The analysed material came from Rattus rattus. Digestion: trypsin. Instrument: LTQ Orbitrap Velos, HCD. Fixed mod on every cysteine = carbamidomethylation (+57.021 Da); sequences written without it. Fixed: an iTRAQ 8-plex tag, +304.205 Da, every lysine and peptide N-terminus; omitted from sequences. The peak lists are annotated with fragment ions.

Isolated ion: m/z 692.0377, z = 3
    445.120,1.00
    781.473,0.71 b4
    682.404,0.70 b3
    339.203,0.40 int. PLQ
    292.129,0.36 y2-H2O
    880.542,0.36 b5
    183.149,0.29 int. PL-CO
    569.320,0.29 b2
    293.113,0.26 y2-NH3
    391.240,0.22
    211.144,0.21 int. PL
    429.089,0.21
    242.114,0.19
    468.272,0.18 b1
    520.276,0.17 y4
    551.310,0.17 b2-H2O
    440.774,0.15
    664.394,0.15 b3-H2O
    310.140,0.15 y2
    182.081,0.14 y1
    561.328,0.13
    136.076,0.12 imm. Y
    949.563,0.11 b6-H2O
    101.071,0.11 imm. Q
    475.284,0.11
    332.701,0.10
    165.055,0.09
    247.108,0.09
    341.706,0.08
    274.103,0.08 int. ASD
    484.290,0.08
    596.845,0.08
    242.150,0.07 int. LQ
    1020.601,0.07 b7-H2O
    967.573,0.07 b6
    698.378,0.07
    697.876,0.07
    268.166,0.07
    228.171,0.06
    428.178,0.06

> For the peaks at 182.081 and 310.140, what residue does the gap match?
Here the gap is 128.059, a match for glutamine (Q) with its residue mass of 128.059.

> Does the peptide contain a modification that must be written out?
Modifications to report: none.

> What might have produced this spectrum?
YTIVVSATASDAAPLQY
Match confidence: confident, 99%

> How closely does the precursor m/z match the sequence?
m/z (calc) = 692.0385; error = -1.2 ppm.

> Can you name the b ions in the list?
b1, b2, b3, b4, b5 and b6.

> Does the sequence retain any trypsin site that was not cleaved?
No missed sites.